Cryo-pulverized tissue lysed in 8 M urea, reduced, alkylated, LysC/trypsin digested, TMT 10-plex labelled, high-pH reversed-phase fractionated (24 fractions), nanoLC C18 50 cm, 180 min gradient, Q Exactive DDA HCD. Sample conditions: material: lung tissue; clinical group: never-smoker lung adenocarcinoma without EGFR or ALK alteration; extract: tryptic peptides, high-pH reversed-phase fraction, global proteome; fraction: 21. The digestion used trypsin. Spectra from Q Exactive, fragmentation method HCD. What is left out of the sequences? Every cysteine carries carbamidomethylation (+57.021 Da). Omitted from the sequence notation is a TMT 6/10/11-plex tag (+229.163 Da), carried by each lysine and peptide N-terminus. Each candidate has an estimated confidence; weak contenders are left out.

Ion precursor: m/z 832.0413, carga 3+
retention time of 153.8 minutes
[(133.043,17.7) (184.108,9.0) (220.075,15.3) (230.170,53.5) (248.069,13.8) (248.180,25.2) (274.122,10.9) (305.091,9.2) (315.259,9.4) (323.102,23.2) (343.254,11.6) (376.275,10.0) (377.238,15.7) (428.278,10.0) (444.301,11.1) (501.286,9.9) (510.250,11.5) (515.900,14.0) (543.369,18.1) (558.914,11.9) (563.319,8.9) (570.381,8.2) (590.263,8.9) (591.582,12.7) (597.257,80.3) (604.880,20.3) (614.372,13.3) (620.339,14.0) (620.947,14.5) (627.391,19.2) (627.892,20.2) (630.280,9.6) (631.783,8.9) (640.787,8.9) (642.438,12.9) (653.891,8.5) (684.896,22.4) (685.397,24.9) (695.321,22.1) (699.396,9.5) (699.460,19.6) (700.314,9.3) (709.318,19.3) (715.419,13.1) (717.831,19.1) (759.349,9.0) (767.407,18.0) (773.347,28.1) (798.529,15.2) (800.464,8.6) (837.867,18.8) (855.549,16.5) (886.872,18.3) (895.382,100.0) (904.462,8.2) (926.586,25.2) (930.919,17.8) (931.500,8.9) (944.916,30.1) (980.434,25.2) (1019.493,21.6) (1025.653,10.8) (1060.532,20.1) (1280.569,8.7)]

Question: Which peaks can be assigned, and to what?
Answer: 323.102 is y3 +CSG, 377.238 is b1 +F, 563.319 is b2 +W, 620.339 is b3 +G, 767.407 is b4 +F, 904.462 is b5 +H, 1019.493 is b6 +D, 510.250 is b6++, 590.263 is b7++ +C, 1280.569 is b8 +T, 640.787 is b8++, 709.318 is b9++ +H, 773.347 is b10++ +Q, 837.867 is b11++ +E, 895.382 is b12++ +D, 944.916 is b13++ +V, 980.434 is b14++ +A, 305.091 is y3-H2O, 631.783 is b8-H2O++, 700.314 is b9-H2O++, 886.872 is b12-NH3++, 133.043 is imm. C(cam), 230.170 is tag ion

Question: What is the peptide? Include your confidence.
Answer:
- FWGFHDCTHQEDVAVICSG (prob. 0.99)